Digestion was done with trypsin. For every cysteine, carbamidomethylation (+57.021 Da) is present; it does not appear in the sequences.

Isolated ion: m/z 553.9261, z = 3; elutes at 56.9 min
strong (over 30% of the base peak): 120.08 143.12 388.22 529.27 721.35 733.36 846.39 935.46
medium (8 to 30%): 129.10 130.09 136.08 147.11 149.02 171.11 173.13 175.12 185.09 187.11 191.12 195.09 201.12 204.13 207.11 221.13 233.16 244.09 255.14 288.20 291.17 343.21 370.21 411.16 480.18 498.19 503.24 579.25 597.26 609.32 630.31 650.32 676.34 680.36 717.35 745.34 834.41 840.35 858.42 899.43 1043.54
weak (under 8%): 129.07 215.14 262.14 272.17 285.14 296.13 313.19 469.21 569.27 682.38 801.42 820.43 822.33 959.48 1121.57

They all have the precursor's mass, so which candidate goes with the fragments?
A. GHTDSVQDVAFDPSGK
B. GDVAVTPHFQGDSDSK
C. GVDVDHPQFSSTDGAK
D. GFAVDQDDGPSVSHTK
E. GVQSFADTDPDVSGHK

A, i.e. GHTDSVQDVAFDPSGK. In terms of matched b and y ions, the counts are 15 for A, 1 for B, 1 for C, 1 for D and 1 for E.

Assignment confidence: 99%
Matched peaks:
* 147.11 = y1
* 204.13 = y2
* 291.17 = y3
* 388.22 = y4
* 503.24 = y5
* 650.32 = y6
* 721.35 = y7
* 820.43 = y8
* 935.46 = y9
* 195.09 = b2
* 296.13 = b3
* 411.16 = b4
* 498.19 = b5
* 597.26 = b6
* 840.35 = b8
* 129.10 = y1-H2O
* 130.09 = y1-NH3
* 187.11 = y2-NH3
* 370.21 = y4-H2O
* 480.18 = b5-H2O
* 579.25 = b6-H2O
* 569.27 = a6
* 143.12 = VA-CO internal
* 171.11 = VA internal
* 185.09 = PS internal
* 244.09 = QD internal
* 120.08 = F immonium